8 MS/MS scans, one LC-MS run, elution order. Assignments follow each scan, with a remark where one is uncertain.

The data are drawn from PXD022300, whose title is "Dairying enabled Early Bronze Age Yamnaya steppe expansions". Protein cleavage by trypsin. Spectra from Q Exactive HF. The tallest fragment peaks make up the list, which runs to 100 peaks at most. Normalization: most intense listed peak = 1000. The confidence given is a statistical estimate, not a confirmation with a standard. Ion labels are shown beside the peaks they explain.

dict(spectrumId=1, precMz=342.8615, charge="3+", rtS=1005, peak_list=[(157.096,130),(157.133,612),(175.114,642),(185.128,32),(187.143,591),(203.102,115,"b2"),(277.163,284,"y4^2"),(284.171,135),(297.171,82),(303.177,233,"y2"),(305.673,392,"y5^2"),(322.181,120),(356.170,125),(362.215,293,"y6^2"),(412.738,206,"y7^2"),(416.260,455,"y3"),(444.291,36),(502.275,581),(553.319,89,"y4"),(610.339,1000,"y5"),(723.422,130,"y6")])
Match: TTTLGHIQR
Probability correct: 0.99
Explained intensity: 51%

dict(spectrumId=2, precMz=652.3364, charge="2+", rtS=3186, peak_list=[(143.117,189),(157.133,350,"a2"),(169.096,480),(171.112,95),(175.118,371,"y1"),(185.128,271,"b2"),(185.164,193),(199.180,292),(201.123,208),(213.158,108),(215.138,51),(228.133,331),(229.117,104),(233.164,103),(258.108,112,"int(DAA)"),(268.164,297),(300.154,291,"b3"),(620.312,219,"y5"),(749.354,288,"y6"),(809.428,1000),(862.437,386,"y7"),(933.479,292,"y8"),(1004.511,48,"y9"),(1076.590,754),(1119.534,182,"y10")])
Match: ALDAALEGWTTR
Probability correct: 0.99
Explained intensity: 40%

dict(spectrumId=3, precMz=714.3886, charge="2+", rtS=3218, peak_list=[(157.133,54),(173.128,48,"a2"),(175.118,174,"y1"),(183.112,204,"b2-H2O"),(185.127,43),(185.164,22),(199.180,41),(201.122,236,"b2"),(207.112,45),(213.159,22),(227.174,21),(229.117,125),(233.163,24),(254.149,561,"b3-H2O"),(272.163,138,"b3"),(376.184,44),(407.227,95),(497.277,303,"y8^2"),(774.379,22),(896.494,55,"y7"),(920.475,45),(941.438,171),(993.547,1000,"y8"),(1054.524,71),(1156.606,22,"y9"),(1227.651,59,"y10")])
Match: VTAYPGFFELKR
Probability correct: 0.90
Explained intensity: 77%

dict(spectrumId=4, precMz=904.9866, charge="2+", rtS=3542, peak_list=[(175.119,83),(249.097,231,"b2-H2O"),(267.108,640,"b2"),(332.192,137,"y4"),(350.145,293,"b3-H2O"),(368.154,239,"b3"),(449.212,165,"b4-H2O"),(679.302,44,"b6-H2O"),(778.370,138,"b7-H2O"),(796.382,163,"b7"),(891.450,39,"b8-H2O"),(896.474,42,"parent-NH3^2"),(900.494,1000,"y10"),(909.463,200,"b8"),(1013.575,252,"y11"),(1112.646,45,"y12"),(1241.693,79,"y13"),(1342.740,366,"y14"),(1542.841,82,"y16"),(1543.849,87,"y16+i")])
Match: EHTVTEVIPGMVAIAGGK
Probability correct: 0.90
Explained intensity: 98%

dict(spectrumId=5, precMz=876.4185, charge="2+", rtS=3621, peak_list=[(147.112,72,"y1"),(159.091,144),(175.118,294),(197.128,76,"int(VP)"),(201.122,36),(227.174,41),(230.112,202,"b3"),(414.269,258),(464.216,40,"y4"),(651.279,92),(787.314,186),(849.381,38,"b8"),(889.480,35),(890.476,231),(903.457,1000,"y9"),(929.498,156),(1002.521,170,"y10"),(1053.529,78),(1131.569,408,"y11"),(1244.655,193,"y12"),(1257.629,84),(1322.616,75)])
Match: TAGMM[Oxidation]IEVPSAALMADK
Probability correct: 0.50
Other possibilities: TAGM[Oxidation]MIEVPSAALMADK, 0.40

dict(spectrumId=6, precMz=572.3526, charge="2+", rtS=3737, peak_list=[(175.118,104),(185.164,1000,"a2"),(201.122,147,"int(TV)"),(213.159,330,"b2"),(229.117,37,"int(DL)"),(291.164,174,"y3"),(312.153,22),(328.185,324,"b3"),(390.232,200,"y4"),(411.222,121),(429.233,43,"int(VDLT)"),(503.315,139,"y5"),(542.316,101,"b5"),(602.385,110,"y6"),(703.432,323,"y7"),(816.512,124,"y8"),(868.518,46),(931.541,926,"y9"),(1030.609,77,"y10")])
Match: LVDLTVLVGSK
Probability correct: 0.99
Explained intensity: 93%

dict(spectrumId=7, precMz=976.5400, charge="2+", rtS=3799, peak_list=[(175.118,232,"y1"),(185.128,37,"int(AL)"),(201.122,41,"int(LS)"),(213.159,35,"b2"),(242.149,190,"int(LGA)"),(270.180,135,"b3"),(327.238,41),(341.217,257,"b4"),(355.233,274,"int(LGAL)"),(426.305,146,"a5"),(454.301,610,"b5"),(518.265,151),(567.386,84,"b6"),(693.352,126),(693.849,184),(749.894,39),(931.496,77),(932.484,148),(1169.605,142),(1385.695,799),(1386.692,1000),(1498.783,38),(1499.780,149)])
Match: VLGALLSKEAQDHIASSGR
Probability correct: 0.90
Explained intensity: 41%

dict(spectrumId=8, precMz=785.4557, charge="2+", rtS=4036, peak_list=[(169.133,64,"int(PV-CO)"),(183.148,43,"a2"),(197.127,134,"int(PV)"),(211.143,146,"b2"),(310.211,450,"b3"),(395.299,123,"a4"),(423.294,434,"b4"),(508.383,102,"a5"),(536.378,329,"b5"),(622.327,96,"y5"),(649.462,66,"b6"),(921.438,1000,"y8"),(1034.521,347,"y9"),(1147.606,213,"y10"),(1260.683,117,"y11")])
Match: LPVLLLPSDQFATR
Probability correct: 0.90
Explained intensity: 100%